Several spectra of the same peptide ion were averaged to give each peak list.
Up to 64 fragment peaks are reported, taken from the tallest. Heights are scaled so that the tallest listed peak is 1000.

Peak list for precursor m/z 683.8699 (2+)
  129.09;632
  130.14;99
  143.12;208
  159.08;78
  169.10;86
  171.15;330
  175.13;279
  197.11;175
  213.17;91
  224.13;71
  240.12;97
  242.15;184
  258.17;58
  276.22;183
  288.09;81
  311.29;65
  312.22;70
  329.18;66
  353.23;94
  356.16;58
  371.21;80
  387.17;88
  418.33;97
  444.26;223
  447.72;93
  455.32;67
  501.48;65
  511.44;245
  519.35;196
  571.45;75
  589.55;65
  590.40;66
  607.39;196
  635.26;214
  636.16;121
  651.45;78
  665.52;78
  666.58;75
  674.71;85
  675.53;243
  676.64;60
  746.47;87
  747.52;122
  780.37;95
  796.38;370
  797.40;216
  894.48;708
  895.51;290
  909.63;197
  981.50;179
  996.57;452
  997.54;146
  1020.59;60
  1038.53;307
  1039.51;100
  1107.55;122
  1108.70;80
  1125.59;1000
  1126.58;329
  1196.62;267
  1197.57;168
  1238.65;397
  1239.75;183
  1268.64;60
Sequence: KLESLNYTAATR (confident, 99%)
Monoisotopic mass: 1365.7252 Da
Share of listed intensity explained: 44%
Residues whose order the peaks leave open: N6-Y7
Fragment matches:
175.13: y1
224.13: b2-H2O
242.15: b2
258.17: y2-H2O
276.22: y2
329.18: y3-H2O
353.23: b3-H2O
371.21: b3
418.33: y4
455.32: y8(2+)
519.35: y5
571.45: b5
674.71: p-H2O(2+)
796.38: y7
797.40: y7 13C
909.63: y8
996.57: y9
997.54: y9 13C
1020.59: b9
1107.55: y10-H2O
1108.70: y10-H2O 13C
1125.59: y10
1126.58: y10 13C
1238.65: y11
1239.75: y11 13C

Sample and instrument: Source species: Zea mays. Fragmentation by HCD. Low-resolution MS/MS; allow 0.5 m/z on fragment masses.